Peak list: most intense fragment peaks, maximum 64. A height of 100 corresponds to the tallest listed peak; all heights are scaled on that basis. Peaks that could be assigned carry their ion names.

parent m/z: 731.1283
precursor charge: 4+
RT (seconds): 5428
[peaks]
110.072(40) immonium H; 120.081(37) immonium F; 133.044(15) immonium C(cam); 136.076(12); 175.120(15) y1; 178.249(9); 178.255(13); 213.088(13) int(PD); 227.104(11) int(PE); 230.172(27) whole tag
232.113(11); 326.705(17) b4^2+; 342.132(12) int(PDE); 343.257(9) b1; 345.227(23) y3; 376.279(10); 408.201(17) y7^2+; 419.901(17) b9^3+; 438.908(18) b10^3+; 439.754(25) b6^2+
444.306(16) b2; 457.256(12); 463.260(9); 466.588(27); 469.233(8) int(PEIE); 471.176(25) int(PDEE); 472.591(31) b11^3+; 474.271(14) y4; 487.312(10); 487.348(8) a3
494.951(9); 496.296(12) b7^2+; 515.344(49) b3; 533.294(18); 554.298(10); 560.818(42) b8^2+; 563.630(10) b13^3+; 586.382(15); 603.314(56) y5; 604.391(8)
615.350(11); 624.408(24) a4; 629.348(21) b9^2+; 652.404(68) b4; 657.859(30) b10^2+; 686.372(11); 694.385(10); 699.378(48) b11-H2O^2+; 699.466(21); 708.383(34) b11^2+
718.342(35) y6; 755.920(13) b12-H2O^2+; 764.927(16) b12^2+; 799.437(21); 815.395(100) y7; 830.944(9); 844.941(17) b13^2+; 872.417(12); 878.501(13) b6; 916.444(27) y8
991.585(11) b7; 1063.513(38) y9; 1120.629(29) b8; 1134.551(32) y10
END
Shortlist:
1. [+229.1629]-LTAHPEIEHGTIC[+57.0215]VAFTPDEEIGR - 0.99
PTMs: a TMT 6/10/11-plex tag on the N-terminus and carbamidomethylation on C13
Molecular formula: C125[13C]4H202N33[15N]O41S
Precursor error: +8.5 ppm
Matched intensity: 81%
Backbone bonds with an ion: 21 of 23
From protein: Peptidase T (pepT, B8G1J0)
Residues: 155-178
Taxon: Desulfitobacterium hafniense
Order not fixed by the main ion series: P5-E6, I22-G23

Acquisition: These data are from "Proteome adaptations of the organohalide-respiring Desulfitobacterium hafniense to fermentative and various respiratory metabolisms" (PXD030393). The sample derives from Desulfitobacterium hafniense DCB-2. Digest: trypsin. Tandem mass spectra were obtained on Orbitrap Fusion Lumos by means of HCD fragmentation.